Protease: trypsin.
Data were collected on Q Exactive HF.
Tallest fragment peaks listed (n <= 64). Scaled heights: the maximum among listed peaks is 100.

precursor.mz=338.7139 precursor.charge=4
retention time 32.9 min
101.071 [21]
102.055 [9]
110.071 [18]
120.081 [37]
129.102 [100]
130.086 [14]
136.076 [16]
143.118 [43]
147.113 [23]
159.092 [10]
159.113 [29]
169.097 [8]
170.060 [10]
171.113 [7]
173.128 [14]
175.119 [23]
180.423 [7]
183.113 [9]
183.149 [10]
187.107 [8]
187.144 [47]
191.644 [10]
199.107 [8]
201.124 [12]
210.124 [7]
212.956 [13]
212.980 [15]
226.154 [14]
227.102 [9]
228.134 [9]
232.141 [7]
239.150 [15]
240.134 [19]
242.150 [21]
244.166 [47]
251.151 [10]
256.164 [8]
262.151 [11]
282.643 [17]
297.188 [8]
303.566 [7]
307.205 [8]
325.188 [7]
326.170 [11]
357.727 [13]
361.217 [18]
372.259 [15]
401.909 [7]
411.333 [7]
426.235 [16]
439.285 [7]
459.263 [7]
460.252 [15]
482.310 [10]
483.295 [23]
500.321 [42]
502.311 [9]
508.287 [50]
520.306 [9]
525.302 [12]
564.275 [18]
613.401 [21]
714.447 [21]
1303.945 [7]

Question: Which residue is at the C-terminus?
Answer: K, that is, lysine.

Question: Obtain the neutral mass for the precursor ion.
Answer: 1350.826 Da, which is the difference m/z − 1.00728 multiplied by 4.

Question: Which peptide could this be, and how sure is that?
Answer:
#1 IKAPEVTIQKPK: 0.99

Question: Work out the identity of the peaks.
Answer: 101.071 [imm(Q)], 102.055 [imm(E)], 129.102 [y1-H2O], 130.086 [y1-NH3], 147.113 [y1], 226.154 [y2-H2O], 242.150 [y4-NH3++], 244.166 [y2], 307.205 [y5++], 326.170 [int PEV], 357.727 [y6++], 361.217 [b7-H2O++], 372.259 [y3], 426.235 [int KAPE], 482.310 [y4-H2O], 483.295 [y4-NH3], 500.321 [y4], 520.306 [y9++], 613.401 [y5], 714.447 [y6]

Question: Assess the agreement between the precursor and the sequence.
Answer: Error +2.2 ppm vs. calculated m/z 338.7131.